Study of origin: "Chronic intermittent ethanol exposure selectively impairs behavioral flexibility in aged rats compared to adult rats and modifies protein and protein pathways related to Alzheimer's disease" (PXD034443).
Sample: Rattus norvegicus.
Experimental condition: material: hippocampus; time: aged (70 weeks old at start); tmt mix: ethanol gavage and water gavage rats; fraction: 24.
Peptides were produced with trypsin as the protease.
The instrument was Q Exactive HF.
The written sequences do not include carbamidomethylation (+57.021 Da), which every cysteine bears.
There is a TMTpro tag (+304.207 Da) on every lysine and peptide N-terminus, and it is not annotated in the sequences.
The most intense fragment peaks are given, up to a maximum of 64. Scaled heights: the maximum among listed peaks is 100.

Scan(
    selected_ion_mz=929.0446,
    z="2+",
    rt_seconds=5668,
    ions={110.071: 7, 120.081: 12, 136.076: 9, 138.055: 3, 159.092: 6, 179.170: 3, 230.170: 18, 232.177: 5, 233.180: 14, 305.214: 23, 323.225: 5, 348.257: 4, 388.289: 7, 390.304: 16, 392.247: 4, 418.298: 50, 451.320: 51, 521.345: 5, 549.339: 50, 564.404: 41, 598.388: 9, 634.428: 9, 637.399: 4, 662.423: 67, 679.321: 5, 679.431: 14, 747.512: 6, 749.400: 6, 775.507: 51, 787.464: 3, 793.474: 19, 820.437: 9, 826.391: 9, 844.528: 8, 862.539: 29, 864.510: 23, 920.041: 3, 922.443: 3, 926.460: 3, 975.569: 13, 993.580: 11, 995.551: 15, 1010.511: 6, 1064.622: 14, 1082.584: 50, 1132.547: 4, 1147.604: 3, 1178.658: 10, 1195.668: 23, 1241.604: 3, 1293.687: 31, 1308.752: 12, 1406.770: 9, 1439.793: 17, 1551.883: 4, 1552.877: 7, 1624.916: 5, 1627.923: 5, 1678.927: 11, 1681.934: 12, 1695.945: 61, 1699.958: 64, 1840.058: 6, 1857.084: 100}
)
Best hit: LMLISMANDLK
Probability correct: 99%
Modified residues: only the fixed ones; Elemental formula: C70[13C]14H147N15[15N]4O22S2; Theoretical neutral mass: 1856.0761 Da; Mass error: -0.8 ppm; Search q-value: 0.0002; Taxon: Rattus norvegicus; Measured neutral mass: 1856.075 Da; Order not shown by the fragments: none
Peak identities: y1 = 451.32; y2 = 564.40; y3 = 679.43; y4 = 793.47; y5 = 864.51; y6 = 995.55; y7 = 1082.58; y8 = 1195.67; y9 = 1308.75; y10 = 1439.79; b1 = 418.30; b2 = 549.34; b3 = 662.42; b4 = 775.51; b5 = 862.54; b6 = 993.58; b7 = 1064.62; b8 = 1178.66; b9 = 1293.69; b10 = 1406.77; b5-H2O = 844.53; b6-H2O = 975.57; a1 = 390.30; a2 = 521.35; a3 = 634.43; a4 = 747.51; p-H2O++ = 920.04; p = 1857.08; whole tag = 305.21